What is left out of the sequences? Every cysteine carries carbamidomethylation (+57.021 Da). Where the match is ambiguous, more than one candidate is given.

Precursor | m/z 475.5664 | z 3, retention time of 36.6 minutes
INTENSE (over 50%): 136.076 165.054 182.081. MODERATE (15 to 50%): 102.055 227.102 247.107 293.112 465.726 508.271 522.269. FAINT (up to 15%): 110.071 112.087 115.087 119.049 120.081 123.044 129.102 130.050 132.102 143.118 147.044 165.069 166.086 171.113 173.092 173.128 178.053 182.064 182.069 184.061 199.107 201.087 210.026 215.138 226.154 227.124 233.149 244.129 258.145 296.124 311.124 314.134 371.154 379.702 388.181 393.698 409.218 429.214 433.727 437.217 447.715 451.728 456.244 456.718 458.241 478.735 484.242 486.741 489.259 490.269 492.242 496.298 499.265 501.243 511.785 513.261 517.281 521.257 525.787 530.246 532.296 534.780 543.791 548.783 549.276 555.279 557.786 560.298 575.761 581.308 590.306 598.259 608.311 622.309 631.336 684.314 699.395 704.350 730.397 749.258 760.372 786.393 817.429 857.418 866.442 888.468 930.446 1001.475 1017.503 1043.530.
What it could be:
* RKM(ox)GAPESGLAEY, high, 99%
Modifications: oxidation on M3; Elemental formula: C60H97N17O21S; Calculated mass: 1423.6766 Da; Mass error: +0.6 ppm; Intensity explained: 57%; Bonds covered: 8 of 12; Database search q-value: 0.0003; Taxon: Homo sapiens; Neutral mass: 1423.677 Da
Peak identities: 102.055 is imm(E), 112.087 is imm(R-NH3), 136.076 is imm(Y), 143.118 is internal-GL-CO, 171.113 is internal-GL, 173.092 is internal-AE-CO, 182.081 is y1, 199.107 is internal-PE-CO, 201.087 is internal-AE, 227.102 is internal-PE, 258.145 is internal-SGL, 293.112 is y2-H2O, 296.124 is internal-PES-H2O, 311.124 is y2, 314.134 is internal-PES, 371.154 is internal-PESG, 393.698 is b7 2+, 437.217 is b8 2+, 456.718 is b9-H2O 2+, 465.726 is b9 2+, 484.242 is internal-PESGL, 489.259 is b4, 496.298 is b5-CH4SO, 513.261 is b10-H2O 2+, 522.269 is b10 2+, 548.783 is b11-H2O 2+, 549.276 is b11-NH3 2+, 555.279 is internal-PESGLA, 557.786 is b11 2+, 560.298 is b5, 622.309 is b12 2+, 786.393 is b7, 866.442 is b9-CH4SO, 930.446 is b9, 1043.530 is b10

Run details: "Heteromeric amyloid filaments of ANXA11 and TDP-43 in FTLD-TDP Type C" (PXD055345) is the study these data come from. Origin (species): Homo sapiens. Sarkosyl-insoluble filaments were extracted from cortex of individuals with FTLD-TDP Type C and analysed by chymotryptic peptide mass spectrometry. The aim was to identify the proteins that make up the filaments, including ANXA11 together with TDP-43. Runs are STAGE-tip peptide fractions from two individuals. Conditions of this sample: material: prefrontal cortex, sarkosyl-insoluble filament extract; clinical group: FTLD-TDP type C; extract: sarkosyl-insoluble, chymotrypsin digest; fraction: 1. The proteins had been digested by chymotrypsin. Spectra from Q Exactive Plus, fragmentation method HCD.